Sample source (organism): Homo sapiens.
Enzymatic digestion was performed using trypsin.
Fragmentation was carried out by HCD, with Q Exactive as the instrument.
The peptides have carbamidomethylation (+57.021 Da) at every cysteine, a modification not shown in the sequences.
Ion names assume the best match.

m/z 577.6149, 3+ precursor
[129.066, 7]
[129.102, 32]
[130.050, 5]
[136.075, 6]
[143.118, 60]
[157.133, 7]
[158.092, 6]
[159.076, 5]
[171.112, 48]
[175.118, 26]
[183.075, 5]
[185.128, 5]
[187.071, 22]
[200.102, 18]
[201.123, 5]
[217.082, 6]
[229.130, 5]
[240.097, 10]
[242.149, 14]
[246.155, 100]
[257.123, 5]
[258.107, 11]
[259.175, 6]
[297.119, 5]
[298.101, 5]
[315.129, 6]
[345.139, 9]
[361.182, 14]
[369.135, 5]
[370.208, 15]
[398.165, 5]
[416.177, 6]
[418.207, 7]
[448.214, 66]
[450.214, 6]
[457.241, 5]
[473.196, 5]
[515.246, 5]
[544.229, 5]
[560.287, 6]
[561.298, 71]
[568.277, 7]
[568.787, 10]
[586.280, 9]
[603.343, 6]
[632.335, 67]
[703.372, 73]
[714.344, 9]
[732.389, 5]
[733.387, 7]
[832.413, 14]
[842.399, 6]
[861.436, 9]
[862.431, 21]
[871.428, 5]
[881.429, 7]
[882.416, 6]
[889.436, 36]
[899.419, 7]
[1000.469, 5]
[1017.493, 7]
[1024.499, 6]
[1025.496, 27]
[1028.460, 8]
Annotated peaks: 175.118 = y1, 246.155 = y2, 361.182 = y3, 448.214 = y4, 561.298 = y5, 632.335 = y6, 703.372 = y7, 832.413 = y8, 889.436 = y9, 1017.493 = y10, 171.112 = b2, 242.149 = b3, 370.208 = b4, 457.241 = b5, 586.280 = b6, 714.344 = b7, 842.399 = b8, 899.419 = b9, 1028.460 = b10, 158.092 = y1-NH3, 229.130 = y2-NH3, 871.428 = y9-H2O, 1000.469 = y10-NH3, 568.277 = b6-H2O, 143.118 = a2, 157.133 = int AL-CO, 159.076 = int GE-CO, 185.128 = int AL, 187.071 = int GE, 200.102 = int AQ, 201.123 = int LS, 217.082 = int SE, 240.097 = int EQ-H2O, 257.123 = int QQ, 258.107 = int EQ, 297.119 = int QGE-H2O, 315.129 = int QGE, 345.139 = int QSE, 416.177 = int AQSE, 473.196 = int QSEQ
Interpretation: AVAQSEQQGEAALSDAR
Probability correct: 99%
Modified residues: none
Elemental formula: C69H115N23O29
Theoretical neutral mass: 1729.8231 Da
Error: -0.1 ppm
Termini: one end was not made by the enzyme
Order not fixed by the main ion series: A1-V2